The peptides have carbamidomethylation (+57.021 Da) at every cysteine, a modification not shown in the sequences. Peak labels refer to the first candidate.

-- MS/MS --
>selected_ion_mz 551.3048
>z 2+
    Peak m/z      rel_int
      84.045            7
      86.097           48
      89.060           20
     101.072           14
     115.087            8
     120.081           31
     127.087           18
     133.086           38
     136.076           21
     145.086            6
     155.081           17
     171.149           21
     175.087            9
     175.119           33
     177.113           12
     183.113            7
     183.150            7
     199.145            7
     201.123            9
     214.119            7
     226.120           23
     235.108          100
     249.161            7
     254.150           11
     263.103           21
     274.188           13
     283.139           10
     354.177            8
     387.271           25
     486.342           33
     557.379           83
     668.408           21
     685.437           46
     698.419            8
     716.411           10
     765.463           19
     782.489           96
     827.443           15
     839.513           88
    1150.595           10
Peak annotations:
84.05,Imm-Q-NH3
86.10,Imm-L/I
101.07,Imm-Q
120.08,Imm-F
127.09,int. GP-CO
155.08,int. GP
175.12,y1
226.12,int. PQ
235.11,a2
263.10,b2
274.19,y2
283.14,int. GPQ
354.18,int. GPQA
387.27,y3
486.34,y4
557.38,y5
668.41,y6-NH3
685.44,y6
765.46,y7-NH3
782.49,y7
839.51,y8
First choice: DFGPQAVLVR
Match confidence: 99%
Molecular formula: C50H80N14O14
Precursor mass error: -2.5 ppm
Matched intensity: 76%
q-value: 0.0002

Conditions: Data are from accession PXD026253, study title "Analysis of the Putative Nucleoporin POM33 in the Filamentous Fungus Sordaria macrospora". Organism of origin: Sordaria macrospora. The sample: material: mycelium; medium: biomalt maize medium (BMM), liquid; time: 3 days growth; extract: anti-TagRFP-T pulldown, in-gel tryptic digest. Proteolysis: trypsin. The instrument used was Q Exactive HF. Charge deconvolution was applied to those fragments whose charge was readable.